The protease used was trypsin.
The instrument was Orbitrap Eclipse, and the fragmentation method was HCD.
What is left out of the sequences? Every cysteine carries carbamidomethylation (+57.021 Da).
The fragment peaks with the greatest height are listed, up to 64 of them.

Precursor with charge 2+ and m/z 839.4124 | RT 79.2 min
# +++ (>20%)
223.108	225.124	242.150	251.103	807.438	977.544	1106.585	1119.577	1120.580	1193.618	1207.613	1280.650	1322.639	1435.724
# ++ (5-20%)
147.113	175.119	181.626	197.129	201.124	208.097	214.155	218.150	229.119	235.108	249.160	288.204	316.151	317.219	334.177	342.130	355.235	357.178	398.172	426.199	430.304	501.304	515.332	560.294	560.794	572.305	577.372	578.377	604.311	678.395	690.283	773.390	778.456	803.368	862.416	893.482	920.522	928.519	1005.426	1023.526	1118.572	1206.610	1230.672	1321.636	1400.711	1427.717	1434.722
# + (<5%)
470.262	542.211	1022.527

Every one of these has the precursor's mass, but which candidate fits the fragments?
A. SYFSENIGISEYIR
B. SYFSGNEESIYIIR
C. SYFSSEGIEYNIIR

C
b and y ions matched to peaks: 7 for A, 7 for B and 13 for C.

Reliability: 0.99
Peak assignments: 175.119 y1+; 223.108 a2+; 251.103 b2+; 288.204 y2+; 398.172 b3+; 515.332 y4+; 678.395 y5+; 807.438 y6+; 920.522 y7+; 977.544 y8+; 1106.585 y9+; 1193.618 y10+; 1280.650 y11+; 1427.717 y12+
Looks chimeric with: LQLDSPEDAEFIVAK (2+, m/z 837.94): 147.113 y1+; 218.150 y2+; 242.150 b2+; 317.219 y3+; 355.235 b3+; 430.304 y4+; 470.262 b4+; 577.372 y5+; 1118.572 y10+